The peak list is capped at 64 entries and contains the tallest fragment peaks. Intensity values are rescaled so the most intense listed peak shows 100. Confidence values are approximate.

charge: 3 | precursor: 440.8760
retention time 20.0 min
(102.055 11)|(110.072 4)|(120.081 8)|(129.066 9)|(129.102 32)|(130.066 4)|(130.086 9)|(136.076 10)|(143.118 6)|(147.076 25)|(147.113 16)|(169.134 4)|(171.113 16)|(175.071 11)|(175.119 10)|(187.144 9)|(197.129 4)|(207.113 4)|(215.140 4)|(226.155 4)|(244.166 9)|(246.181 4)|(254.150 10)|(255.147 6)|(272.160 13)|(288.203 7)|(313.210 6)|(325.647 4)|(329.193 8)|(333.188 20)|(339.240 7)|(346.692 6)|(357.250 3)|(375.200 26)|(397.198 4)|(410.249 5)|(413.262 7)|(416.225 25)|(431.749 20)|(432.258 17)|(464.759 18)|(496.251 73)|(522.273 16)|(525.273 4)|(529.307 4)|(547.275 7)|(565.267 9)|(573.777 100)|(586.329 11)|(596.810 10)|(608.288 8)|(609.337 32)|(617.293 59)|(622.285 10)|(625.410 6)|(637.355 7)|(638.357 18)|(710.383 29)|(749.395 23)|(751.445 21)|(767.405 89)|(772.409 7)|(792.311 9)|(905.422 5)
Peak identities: 573.78 is y10^2, 617.29 is y11^2, 147.08 is a2, 416.23 is y4, 464.76 is y8^2, 522.27 is y9^2, 586.33 is y6, 175.07 is b2, 175.12 is y1, 565.27 is y10-NH3^2, 792.31 is b7, 608.29 is y11-H2O^2, 329.19 is y3, 772.41 is y7, 255.15 is y2-NH3, 529.31 is y5
Proposed peptides:
1. SSCDRWGLSGPR (prob. 99%)
Formula: C54H85N19O18S | Explained intensity: 33% | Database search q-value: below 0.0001 | Measured neutral mass: 1319.606 Da

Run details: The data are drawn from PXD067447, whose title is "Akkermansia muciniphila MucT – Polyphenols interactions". Sample source (organism): Akkermansia muciniphila ATCC BAA-835. Sample conditions: strain: MucT (ATCC BAA-835); material: cells; medium: basal medium; treatment: vehicle control; time: 12 h. The peptides come from proteins digested with trypsin. Run on Orbitrap Exploris 480, fragmented with HCD.